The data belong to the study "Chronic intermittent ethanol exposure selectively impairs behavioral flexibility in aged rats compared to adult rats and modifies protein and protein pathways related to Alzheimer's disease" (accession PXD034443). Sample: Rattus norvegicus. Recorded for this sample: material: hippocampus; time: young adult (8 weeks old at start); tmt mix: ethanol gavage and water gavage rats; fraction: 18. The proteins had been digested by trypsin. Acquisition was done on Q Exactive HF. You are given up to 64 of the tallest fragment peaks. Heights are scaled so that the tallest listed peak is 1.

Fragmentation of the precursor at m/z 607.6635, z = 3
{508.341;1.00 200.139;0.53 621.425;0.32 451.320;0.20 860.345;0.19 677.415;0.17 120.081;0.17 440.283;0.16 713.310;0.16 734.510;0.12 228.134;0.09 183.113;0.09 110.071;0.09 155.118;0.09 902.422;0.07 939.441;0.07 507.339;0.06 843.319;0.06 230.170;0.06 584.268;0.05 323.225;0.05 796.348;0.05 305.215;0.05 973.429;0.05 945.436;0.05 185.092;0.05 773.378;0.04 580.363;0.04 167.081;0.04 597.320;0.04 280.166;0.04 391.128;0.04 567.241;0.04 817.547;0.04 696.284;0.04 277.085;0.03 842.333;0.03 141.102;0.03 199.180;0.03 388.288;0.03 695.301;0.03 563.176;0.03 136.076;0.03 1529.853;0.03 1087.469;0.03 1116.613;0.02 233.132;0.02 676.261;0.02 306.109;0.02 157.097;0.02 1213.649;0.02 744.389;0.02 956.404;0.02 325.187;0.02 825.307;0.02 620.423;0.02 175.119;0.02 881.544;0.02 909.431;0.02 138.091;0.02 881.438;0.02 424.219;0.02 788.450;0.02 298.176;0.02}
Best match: NLPSLGDNEM(ox)LIGK(tmtpro) [almost certain, 99%]
Calculated monoisotopic mass: 1819.9674 Da; Intensity explained: 54%; Organism: Rattus norvegicus; Order not fixed by the main ion series: N1-L2, S4-E9
Ions assigned:
{508.341;1.00[y2] 200.139;0.53[a2] 621.425;0.32[y3] 451.320;0.20[y1] 860.345;0.19[n/a] 677.415;0.17[n/a] 120.081;0.17[n/a] 440.283;0.16[n/a] 713.310;0.16[n/a] 734.510;0.12[y4] 228.134;0.09[b2] 183.113;0.09[n/a] 110.071;0.09[n/a] 155.118;0.09[n/a] 902.422;0.07[n/a] 939.441;0.07[n/a] 507.339;0.06[n/a] 843.319;0.06[n/a] 230.170;0.06[n/a] 584.268;0.05[int PSLGDN] 323.225;0.05[n/a] 796.348;0.05[n/a] 305.215;0.05[intact tag] 973.429;0.05[n/a] 945.436;0.05[n/a] 185.092;0.05[int PS] 773.378;0.04[n/a] 580.363;0.04[n/a] 167.081;0.04[int PS-H2O] 597.320;0.04[n/a] 280.166;0.04[int LPS-H2O] 391.128;0.04[int NEM(ox)] 567.241;0.04[n/a] 817.547;0.04[y5-CH4SO] 696.284;0.04[n/a] 277.085;0.03[int EM(ox)] 842.333;0.03[n/a] 141.102;0.03[n/a] 199.180;0.03[n/a] 388.288;0.03[n/a] 695.301;0.03[n/a] 563.176;0.03[n/a] 136.076;0.03[n/a] 1529.853;0.03[y12-CH4SO] 1087.469;0.03[b10] 1116.613;0.02[n/a] 233.132;0.02[n/a] 676.261;0.02[n/a] 306.109;0.02[n/a] 157.097;0.02[int PS-CO] 1213.649;0.02[n/a] 744.389;0.02[n/a] 956.404;0.02[n/a] 325.187;0.02[b3] 825.307;0.02[n/a] 620.423;0.02[n/a] 175.119;0.02[n/a] 881.544;0.02[y5] 909.431;0.02[n/a] 138.091;0.02[n/a] 881.438;0.02[n/a] 424.219;0.02[n/a] 788.450;0.02[n/a] 298.176;0.02[int LPS]}